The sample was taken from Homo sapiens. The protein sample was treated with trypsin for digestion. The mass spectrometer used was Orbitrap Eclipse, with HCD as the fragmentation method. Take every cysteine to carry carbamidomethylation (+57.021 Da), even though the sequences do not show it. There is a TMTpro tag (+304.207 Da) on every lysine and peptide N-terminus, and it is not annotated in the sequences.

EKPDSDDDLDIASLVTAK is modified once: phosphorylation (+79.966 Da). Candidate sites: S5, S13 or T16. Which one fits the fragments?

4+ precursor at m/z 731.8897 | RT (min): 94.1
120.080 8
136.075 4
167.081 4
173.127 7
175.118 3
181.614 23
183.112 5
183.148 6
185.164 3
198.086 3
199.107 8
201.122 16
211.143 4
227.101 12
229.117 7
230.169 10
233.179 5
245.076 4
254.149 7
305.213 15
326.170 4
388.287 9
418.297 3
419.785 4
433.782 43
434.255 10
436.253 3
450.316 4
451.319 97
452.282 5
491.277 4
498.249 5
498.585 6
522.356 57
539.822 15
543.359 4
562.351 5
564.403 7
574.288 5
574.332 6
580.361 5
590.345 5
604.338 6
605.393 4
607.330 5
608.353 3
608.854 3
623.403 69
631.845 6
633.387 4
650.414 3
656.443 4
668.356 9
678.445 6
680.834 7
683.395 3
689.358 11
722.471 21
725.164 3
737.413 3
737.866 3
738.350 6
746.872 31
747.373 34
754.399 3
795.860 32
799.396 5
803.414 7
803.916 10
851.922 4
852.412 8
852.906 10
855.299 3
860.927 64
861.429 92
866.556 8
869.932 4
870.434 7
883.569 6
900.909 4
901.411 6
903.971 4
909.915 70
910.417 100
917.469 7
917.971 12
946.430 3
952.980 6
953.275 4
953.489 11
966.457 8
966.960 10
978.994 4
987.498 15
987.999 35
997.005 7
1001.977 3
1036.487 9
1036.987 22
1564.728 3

S5 is the site: EKPDS[Phospho]DDDLDIASLVTAK. S5 fits b8++ at 795.860, b10++ at 909.915 and b11++ at 966.457; the alternative, S13, fails to. The ion evidence from y3 at 623.403, b8++ at 795.860 and b10++ at 909.915 matches a modified S5 and not a modification on T16.

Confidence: 0.99
Peak identities:
| m/z | ion |
|---|---|
| 173.127 | SL-CO internal |
| 183.112 | SL-H2O internal |
| 201.122 | SL internal |
| 229.117 | DL internal |
| 305.213 | intact tag |
| 433.782 | b2++ |
| 434.255 | b1 |
| 451.319 | y1 |
| 522.356 | y2 |
| 539.822 | b4++ |
| 574.332 | b5-H3PO4++ |
| 605.393 | y3-H2O |
| 623.403 | y3 |
| 631.845 | b6-H3PO4++ |
| 680.834 | b6++ |
| 689.358 | b7-H3PO4++ |
| 722.471 | y4 |
| 725.164 | PDS[Phospho]DDD internal |
| 738.350 | b7++ |
| 746.872 | b8-H3PO4++ |
| 747.373 | b8-H3PO4++ 13C |
| 795.860 | b8++ |
| 803.414 | b9-H3PO4++ |
| 803.916 | b9-H3PO4++ 13C |
| 860.927 | b10-H3PO4++ |
| 861.429 | b10-H3PO4++ 13C |
| 866.556 | b2 |
| 900.909 | b10-H2O++ |
| 901.411 | b10-H2O++ 13C |
| 909.915 | b10++ |
| 910.417 | b10++ 13C |
| 917.469 | b11-H3PO4++ |
| 917.971 | b11-H3PO4++ 13C |
| 952.980 | b12-H3PO4++ |
| 953.489 | b12-H3PO4++ 13C |
| 966.457 | b11++ |
| 966.960 | b11++ 13C |
| 1001.977 | b12++ |
| 1036.487 | b13-H2O++ |
| 1036.987 | b13-NH3++ |